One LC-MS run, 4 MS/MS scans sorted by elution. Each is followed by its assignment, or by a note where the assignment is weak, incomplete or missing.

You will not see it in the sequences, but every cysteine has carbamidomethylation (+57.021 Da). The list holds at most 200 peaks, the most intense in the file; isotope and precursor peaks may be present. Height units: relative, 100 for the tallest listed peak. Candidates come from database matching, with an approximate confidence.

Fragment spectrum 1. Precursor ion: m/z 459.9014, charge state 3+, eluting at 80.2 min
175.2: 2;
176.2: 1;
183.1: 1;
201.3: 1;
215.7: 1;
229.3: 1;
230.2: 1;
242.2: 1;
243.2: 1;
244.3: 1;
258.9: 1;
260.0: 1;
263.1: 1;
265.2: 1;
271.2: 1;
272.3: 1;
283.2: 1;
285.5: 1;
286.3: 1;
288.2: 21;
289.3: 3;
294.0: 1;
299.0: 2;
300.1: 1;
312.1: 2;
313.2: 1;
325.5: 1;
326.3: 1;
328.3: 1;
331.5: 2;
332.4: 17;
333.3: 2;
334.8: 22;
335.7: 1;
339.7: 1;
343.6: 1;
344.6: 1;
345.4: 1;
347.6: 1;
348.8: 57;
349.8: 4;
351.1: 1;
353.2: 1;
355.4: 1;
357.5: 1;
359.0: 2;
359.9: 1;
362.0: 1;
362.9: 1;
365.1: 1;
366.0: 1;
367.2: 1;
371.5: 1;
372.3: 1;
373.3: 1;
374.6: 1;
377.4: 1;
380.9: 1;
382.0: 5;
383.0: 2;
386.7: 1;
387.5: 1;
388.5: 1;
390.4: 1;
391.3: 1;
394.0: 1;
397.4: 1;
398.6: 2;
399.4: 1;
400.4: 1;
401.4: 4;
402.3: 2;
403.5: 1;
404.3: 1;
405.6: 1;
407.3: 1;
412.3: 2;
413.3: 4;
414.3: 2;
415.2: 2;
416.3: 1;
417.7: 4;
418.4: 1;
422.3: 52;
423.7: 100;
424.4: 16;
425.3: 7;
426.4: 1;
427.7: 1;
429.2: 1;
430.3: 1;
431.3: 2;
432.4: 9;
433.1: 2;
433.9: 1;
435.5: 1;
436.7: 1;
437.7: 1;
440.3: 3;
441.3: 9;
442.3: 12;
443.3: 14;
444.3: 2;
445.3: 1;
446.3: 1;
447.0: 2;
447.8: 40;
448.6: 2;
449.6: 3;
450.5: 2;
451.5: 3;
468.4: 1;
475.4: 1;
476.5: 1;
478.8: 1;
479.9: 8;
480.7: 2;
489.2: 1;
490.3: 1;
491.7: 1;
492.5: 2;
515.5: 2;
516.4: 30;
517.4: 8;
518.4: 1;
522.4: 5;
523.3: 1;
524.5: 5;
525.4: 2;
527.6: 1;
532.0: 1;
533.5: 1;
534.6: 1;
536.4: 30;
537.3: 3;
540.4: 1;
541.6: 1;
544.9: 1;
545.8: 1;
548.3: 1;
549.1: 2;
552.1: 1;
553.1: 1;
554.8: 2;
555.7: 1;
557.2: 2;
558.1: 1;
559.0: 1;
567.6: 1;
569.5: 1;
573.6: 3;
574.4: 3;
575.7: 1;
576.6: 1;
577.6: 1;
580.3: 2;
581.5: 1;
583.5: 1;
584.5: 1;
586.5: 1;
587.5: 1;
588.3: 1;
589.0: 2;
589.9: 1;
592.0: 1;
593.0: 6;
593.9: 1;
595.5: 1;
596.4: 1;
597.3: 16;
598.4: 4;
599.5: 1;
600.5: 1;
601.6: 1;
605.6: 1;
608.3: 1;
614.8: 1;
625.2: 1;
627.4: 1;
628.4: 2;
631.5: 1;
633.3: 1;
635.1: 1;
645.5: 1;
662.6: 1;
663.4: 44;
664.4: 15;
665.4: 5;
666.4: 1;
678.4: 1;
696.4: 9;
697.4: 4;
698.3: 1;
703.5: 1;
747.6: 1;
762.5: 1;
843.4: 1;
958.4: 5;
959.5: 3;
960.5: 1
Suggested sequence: unknown
Observed mass: 1376.682 Da

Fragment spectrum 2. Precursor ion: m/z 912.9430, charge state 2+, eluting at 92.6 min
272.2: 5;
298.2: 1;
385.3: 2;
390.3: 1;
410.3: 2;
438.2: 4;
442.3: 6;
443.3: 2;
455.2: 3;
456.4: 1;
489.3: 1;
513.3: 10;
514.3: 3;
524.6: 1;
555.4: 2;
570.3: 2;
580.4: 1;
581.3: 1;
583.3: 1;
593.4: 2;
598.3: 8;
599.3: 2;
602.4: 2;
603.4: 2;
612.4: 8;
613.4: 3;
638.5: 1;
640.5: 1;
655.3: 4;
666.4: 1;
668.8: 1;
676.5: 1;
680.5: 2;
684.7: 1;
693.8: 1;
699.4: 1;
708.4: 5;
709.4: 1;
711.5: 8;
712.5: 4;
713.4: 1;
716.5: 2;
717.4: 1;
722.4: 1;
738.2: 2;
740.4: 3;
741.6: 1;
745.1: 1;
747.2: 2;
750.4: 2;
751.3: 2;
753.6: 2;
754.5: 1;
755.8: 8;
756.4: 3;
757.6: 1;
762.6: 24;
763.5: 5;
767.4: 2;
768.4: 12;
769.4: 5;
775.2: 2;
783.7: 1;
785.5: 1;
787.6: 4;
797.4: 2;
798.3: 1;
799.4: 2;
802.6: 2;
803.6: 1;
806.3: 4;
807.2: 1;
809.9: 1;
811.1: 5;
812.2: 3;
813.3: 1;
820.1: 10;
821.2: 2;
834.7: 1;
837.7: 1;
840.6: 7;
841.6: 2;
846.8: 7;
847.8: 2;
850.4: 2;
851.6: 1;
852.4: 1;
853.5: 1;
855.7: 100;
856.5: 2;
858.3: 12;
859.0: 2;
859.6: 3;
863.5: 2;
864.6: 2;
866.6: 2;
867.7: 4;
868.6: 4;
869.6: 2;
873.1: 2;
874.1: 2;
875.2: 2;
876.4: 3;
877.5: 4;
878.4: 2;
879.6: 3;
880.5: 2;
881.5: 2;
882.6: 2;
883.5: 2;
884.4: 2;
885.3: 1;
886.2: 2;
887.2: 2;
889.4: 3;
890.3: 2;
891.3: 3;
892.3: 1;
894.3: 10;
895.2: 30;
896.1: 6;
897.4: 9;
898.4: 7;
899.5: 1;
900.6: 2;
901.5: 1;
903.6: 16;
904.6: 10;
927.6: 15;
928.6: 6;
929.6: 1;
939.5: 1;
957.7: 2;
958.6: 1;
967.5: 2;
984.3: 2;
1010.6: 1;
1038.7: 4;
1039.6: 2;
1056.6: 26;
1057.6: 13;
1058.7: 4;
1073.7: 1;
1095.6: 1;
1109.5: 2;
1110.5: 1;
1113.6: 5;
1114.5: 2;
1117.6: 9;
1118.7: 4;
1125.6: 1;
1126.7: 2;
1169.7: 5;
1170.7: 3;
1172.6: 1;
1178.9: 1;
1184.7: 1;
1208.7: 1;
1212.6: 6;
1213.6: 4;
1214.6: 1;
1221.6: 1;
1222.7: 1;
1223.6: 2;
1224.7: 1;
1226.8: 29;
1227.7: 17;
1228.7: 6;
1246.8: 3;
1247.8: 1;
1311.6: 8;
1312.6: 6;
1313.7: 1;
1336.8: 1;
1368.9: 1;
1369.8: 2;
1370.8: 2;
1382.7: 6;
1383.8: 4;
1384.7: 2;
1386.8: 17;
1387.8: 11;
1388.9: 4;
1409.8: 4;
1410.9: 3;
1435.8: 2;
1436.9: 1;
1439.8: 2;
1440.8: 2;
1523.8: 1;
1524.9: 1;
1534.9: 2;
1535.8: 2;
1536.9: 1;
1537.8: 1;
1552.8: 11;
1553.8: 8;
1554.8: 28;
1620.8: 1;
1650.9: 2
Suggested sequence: DSGRYECVAANLVGSAR
Certainty: very strong, 98%
Error: +7.1 ppm; Intensity explained: 18%; Cleavages seen: 7 of 16; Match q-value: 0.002; Observed mass: 1823.871 Da
Fragment annotation: 602.4 (y6) | 612.4 (b11++) | 708.4 (b6) | 709.4 (b6 13C) | 787.6 (y8) | 855.7 (y16++) | 858.3 (y9) | 1117.6 (y11) | 1118.7 (y11 13C) | 1246.8 (y12) | 1247.8 (y12 13C) | 1409.8 (y13) | 1410.9 (y13 13C)

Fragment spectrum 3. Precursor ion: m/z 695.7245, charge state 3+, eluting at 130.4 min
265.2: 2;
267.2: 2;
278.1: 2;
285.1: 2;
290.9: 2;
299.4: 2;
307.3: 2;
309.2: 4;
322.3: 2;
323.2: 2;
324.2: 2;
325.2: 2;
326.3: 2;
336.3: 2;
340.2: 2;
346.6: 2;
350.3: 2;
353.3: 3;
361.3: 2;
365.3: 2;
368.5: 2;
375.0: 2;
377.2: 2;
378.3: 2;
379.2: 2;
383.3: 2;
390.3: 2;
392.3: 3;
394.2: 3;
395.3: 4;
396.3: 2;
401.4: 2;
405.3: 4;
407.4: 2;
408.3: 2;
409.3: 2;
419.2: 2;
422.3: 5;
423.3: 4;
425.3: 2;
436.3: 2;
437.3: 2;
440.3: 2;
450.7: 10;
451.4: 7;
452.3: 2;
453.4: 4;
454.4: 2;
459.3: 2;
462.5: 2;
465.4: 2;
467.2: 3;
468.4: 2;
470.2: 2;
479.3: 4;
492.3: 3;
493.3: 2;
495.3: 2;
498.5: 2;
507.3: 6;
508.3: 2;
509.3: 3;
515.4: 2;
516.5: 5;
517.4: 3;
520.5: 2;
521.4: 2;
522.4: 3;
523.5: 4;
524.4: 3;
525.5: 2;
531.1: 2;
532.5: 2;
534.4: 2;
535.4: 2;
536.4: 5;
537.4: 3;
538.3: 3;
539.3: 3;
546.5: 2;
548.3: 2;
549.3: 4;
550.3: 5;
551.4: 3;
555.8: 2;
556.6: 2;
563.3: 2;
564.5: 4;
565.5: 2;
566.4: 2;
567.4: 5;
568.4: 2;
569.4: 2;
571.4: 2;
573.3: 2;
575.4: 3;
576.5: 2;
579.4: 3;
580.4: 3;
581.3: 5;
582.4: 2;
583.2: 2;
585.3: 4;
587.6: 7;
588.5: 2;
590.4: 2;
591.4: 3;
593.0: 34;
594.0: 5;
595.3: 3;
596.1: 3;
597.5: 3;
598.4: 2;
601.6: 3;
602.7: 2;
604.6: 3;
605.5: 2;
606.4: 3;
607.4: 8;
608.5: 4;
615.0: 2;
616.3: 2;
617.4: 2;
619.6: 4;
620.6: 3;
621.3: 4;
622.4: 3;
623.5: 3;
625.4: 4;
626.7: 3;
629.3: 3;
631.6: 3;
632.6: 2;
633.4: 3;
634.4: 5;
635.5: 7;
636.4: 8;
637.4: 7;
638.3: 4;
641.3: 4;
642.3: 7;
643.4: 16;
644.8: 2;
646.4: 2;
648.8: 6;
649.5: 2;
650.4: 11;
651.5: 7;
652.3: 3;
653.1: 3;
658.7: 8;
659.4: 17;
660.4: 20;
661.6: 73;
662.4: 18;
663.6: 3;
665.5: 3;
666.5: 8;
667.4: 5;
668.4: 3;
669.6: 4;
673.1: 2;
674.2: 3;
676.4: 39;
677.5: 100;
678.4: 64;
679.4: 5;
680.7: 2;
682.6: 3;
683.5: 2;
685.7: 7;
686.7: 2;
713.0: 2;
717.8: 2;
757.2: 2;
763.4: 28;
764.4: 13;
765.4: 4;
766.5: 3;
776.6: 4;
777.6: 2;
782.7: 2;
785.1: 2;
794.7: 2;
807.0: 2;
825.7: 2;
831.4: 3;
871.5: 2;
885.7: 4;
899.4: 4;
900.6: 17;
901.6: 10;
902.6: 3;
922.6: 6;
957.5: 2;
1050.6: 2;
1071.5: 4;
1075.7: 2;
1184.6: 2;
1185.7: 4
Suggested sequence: VFQEALRNIGGQIQEKVR
Certainty: weak, 60%
Also possible: other - weak, 40%
Observed mass: 2084.152 Da
Fragment annotation: 450.7 (y7++) | 593.0 (b11++) | 659.4 (y5) | 660.4 (a6) | 900.6 (y7) | 901.6 (y7 13C) | 1071.5 (b9) | 1185.7 (b11)

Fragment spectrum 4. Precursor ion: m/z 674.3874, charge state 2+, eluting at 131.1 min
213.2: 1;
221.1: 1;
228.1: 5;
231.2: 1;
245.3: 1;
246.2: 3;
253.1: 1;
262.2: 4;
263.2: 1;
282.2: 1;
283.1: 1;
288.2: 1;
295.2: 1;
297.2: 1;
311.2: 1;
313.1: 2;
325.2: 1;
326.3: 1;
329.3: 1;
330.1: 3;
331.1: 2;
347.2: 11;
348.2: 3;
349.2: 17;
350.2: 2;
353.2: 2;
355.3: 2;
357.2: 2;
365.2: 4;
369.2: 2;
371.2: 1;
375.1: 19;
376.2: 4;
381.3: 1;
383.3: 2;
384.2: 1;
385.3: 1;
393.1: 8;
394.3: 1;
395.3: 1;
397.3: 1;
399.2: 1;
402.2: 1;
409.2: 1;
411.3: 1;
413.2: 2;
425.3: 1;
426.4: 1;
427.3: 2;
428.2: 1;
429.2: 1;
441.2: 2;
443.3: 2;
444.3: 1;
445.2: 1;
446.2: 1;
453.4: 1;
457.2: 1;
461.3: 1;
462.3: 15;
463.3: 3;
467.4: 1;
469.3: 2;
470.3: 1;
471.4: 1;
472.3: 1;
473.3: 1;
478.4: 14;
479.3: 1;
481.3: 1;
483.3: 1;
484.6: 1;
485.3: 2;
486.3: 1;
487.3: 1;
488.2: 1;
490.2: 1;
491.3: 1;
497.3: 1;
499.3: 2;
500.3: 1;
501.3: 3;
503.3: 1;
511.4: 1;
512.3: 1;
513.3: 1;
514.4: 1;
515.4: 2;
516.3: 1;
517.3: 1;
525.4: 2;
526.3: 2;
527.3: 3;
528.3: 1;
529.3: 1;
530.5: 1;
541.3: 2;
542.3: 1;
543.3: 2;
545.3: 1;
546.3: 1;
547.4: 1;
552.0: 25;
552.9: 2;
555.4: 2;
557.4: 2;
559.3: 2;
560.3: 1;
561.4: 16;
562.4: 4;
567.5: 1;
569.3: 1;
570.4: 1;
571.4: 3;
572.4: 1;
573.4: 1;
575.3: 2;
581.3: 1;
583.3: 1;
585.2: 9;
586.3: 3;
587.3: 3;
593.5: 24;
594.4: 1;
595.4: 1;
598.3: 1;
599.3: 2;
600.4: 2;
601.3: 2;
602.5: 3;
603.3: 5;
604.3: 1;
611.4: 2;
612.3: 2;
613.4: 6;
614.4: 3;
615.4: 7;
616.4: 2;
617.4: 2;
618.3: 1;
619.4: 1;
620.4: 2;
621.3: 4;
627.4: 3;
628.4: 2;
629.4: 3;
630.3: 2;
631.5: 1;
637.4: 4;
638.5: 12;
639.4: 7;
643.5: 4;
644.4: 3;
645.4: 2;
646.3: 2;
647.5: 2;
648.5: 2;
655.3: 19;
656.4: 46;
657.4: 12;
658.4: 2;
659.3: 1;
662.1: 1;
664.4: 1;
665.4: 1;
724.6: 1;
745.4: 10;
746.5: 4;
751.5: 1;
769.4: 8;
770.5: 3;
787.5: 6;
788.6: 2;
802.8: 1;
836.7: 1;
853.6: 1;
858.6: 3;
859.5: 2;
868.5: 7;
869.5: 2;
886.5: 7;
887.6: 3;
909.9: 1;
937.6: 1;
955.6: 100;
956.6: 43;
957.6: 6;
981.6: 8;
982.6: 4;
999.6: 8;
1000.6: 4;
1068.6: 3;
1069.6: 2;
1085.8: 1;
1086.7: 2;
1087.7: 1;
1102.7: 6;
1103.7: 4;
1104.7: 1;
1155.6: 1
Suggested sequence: SGTFPLALVLSSR
Certainty: very strong, 99%
Error: +3.3 ppm; Intensity explained: 61%; Cleavages seen: 8 of 12; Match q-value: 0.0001; Observed mass: 1346.760 Da
Fragment annotation: 228.1 (b3-H2O) | 246.2 (b3) | 262.2 (y2) | 349.2 (y3) | 350.2 (y3 13C) | 365.2 (a4) | 375.1 (b4-H2O) | 393.1 (b4) | 394.3 (b4 13C) | 462.3 (y4) | 463.3 (y4 13C) | 478.4 (y9++) | 552.0 (y10++) | 561.4 (y5) | 562.4 (y5 13C) | 585.2 (b6-H2O) | 586.3 (b6-H2O 13C) | 593.5 (y11-H2O++) | 603.3 (b6) | 604.3 (b6 13C) | 656.4 (y6-H2O or b7-H2O) | 745.4 (y7) | 746.5 (y7 13C) | 769.4 (b8-H2O) | 770.5 (b8-H2O 13C) | 787.5 (b8) | 788.6 (b8 13C) | 858.6 (y8) | 859.5 (y8 13C) | 868.5 (b9-H2O) | 869.5 (b9-H2O 13C) | 886.5 (b9) | 887.6 (b9 13C) | 955.6 (y9) | 956.6 (y9 13C) | 981.6 (b10-H2O) | 982.6 (b10-H2O 13C) | 999.6 (b10) | 1000.6 (b10 13C) | 1068.6 (b11-H2O) | 1069.6 (b11-H2O 13C) | 1086.7 (b11) | 1087.7 (b11 13C) | 1102.7 (y10) | 1103.7 (y10 13C)

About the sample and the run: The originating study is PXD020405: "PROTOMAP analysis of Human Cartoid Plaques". Organism of origin: Homo sapiens. Sample details: material: carotid atherosclerotic plaque tissue; clinical group: carotid atherosclerosis; method: SDS-PAGE in-gel tryptic digest, label-free LC-MS/MS; fraction: gel band 1. Protein digestion was performed with trypsin. Fragmentation mode: CID. MS2 resolution: low (0.5 m/z tolerance).